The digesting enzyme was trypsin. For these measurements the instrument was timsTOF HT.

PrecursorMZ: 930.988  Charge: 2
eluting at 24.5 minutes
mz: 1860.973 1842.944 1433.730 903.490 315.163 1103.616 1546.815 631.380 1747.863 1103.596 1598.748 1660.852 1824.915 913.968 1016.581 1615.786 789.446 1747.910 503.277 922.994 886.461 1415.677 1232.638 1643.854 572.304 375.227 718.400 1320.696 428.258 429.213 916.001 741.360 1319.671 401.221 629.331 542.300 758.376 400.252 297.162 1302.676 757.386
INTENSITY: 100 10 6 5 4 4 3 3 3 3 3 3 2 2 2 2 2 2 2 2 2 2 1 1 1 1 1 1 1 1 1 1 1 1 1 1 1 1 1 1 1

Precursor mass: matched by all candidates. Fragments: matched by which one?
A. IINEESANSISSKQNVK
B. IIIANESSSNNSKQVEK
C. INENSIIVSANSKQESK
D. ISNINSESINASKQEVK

Answer: D (ISNINSESINASKQEVK). Series b and y, matched ions: 3 for A, 5 for B, 1 for C and 20 for D.

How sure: 99%
Peak identities: 315.163 = b3, 375.227 = y3, 428.258 = b4, 503.277 = y4, 542.300 = b5, 629.331 = b6, 631.380 = y5, 718.400 = y6, 758.376 = b7, 789.446 = y7, 886.461 = y8-NH3, 903.490 = y8, 1016.581 = y9, 1103.596 = y10, 1232.638 = y11, 1302.676 = y12-NH3, 1319.671 = y12, 1433.730 = y13, 1546.815 = y14, 1598.748 = b15-NH3, 1615.786 = b15, 1643.854 = y15-NH3, 1660.852 = y15, 1747.863 = y16, 1860.973 = parent